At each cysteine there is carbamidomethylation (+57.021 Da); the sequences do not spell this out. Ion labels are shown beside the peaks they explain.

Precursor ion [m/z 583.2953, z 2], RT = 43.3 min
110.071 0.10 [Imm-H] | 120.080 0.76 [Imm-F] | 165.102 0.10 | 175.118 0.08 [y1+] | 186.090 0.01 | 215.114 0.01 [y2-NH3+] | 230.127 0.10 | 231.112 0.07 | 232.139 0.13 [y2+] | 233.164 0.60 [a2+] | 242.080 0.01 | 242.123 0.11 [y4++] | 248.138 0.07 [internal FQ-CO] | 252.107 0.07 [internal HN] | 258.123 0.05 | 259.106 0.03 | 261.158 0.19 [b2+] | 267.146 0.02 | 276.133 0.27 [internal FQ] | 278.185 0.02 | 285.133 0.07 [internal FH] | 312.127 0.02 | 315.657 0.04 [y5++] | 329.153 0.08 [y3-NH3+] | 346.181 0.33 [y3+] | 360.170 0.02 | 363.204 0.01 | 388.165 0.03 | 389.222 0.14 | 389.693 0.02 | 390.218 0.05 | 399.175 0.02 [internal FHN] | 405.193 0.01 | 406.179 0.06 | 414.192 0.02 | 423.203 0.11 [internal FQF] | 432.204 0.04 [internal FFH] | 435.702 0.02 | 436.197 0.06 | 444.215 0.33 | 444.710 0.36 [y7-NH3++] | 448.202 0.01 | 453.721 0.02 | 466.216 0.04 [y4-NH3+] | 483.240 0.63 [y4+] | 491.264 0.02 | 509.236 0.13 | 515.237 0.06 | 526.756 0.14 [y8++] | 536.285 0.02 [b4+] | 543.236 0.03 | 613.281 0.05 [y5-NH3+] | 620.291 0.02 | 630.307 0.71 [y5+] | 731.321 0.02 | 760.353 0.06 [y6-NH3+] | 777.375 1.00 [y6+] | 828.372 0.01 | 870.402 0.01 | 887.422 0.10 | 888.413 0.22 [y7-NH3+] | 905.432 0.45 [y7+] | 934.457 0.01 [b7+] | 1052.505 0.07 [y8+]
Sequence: LFQFFHNGR
Probability correct: 99%
Elemental formula: C56H76N16O12 | Mass error: -5.8 ppm | From protein: Inositol hexakisphosphate kinase 2 (IP6K2, Q9UHH9) | Position in protein: 289-297 | Organism: Homo sapiens | Neutral mass: 1164.576 Da | Order not fixed by the main ion series: none

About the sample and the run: organism=Homo sapiens. Note that fragmentation was by HCD.